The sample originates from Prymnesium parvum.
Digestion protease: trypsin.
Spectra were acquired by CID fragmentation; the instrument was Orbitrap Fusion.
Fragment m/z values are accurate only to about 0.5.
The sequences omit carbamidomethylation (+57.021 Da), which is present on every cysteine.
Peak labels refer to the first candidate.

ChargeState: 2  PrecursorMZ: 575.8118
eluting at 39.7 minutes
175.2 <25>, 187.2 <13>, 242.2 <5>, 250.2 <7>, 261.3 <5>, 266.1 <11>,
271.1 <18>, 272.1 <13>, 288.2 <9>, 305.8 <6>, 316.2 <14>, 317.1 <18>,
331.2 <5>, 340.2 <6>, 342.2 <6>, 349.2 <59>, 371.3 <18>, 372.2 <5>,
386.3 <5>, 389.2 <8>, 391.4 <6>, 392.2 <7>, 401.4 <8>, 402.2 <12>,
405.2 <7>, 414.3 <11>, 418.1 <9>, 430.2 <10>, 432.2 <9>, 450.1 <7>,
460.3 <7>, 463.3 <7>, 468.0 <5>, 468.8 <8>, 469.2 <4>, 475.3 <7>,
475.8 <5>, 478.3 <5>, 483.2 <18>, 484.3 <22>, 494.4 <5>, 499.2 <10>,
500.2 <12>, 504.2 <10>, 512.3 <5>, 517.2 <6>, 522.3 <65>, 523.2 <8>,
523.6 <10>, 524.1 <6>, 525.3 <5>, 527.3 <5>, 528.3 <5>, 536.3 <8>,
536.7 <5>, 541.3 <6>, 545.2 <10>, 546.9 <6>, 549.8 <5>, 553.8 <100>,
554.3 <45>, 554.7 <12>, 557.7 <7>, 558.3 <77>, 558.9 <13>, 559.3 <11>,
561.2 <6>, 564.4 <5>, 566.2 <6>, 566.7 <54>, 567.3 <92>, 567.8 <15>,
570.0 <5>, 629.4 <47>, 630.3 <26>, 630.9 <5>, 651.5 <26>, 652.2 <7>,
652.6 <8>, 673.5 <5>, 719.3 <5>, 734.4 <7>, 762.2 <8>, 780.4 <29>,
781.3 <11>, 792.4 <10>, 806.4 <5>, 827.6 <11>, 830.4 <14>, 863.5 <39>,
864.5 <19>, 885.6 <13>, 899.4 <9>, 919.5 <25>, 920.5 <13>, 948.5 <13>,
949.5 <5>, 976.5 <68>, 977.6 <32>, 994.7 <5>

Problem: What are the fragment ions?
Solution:
- y1, 175.2
- y2, 288.2
- y4, 522.3
- y5, 651.5
- y6, 780.4
- y7++, 468.8
- b3, 371.3
- b4, 500.2
- b5, 629.4
- b6, 792.4
- b7, 863.5
- b8, 976.5
- y7-NH3, 919.5
- b4-NH3, 483.2
- a2, 187.2
- precursor-H2O++, 567.3
- b3 13C, 372.2
- y4 13C, 523.2
- y6 13C, 781.3
- b7 13C, 864.5
- y7-NH3 13C, 920.5
- b8 13C, 977.6

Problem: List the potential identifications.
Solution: TLREEYAIR (prob. 0.99)